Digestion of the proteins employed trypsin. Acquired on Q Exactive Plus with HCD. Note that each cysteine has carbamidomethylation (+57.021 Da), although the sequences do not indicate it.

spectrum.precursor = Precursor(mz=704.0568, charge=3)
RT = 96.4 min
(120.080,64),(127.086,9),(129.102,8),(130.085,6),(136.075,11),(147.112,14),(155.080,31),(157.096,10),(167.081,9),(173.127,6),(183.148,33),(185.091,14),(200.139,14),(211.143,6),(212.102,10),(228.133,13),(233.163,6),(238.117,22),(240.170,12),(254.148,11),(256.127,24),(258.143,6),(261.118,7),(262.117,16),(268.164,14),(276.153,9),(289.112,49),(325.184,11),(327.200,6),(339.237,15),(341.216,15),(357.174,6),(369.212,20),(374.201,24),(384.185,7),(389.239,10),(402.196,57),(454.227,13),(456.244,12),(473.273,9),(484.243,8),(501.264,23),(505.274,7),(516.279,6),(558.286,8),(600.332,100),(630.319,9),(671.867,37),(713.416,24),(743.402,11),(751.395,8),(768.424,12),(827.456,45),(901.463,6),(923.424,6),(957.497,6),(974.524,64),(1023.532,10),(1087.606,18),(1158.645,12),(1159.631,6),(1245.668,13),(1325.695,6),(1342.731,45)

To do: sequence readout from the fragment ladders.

The precursor has m/z 704.0568 and charge 3+, which gives a neutral mass of 2109.149 Da.

Stepping through the y ions from the C-terminus, beginning from water plus a proton (19.018):
y1 147.112: +128.094 = K
y2 276.153: +129.041 = E
y3 389.239: +113.086 = L/I
y5 600.332: +211.093 = maybe N + P; order not shown
y6 713.416: +113.084 = L/I
y7 827.456: +114.040 = N
y8 974.524: +147.068 = F
y9 1087.606: +113.082 = L/I
y10 1158.645: +71.039 = A
y11 1245.668: +87.023 = S
y12 1342.731: +97.063 = P
From the last y ion to the intact peptide (MH+): 767.42 = residues left unassigned

In the b series, reading runs from the N-terminus and begins at a proton (1.007):
b 289.112: +288.105 = maybe C(+57.02) + Q; order not shown
b 402.196: +113.084 = L/I
b 501.264: +99.068 = V
b 558.286: +57.022 = G
b 768.424: +210.138 = maybe L/I + P; order not shown
b 1023.532: +255.108 = residues left unassigned

These singly charged ions give only part of the sequence: [288.105 Da]LVG[210.138 Da]PSALFNL[211.093 Da]LEK. Read L as L or I.

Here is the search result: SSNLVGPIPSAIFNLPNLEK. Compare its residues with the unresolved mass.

The gap of 288.105 is SSN, calculated 288.107.
The gap of 210.138 is PI, calculated 210.137.
The gap of 211.093 is PN, calculated 211.096.
Its calculated mass is 2109.147 Da, and the precursor gives 2109.149.

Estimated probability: 99%
Annotation:
* 120.080 = imm F
* 127.086 = internal-GP-CO
* 129.102 = y1-H2O
* 130.085 = y1-NH3
* 147.112 = y1
* 155.080 = internal-GP
* 157.096 = internal-VG
* 167.081 = internal-PS-H2O
* 183.148 = internal-PI-CO
* 185.091 = internal-PS
* 200.139 = internal-NL-CO
* 211.143 = internal-PI
* 212.102 = internal-PN
* 228.133 = internal-NL
* 238.117 = internal-PSA-H2O
* 254.148 = internal-VGP
* 256.127 = internal-PSA
* 258.143 = y2-H2O
* 261.118 = a3
* 262.117 = internal-FN
* 268.164 = internal-GPI
* 276.153 = y2
* 289.112 = b3
* 325.184 = internal-NLP
* 327.200 = internal-NLV
* 357.174 = internal-NLE
* 369.212 = internal-IPSA
* 374.201 = a4
* 384.185 = b4-H2O
* 389.239 = y3
* 402.196 = b4
* 454.227 = internal-PNLE
* 501.264 = b5
* 516.279 = internal-PSAIF
* 558.286 = b6
* 600.332 = y5
* 630.319 = internal-PSAIFN
* 671.867 = y12 2+
* 713.416 = y6
* 751.395 = b8-NH3
* 768.424 = b8
* 827.456 = y7
* 957.497 = y8-NH3
* 974.524 = y8
* 1023.532 = b11
* 1087.606 = y9
* 1158.645 = y10
* 1245.668 = y11
* 1325.695 = y12-NH3
* 1342.731 = y12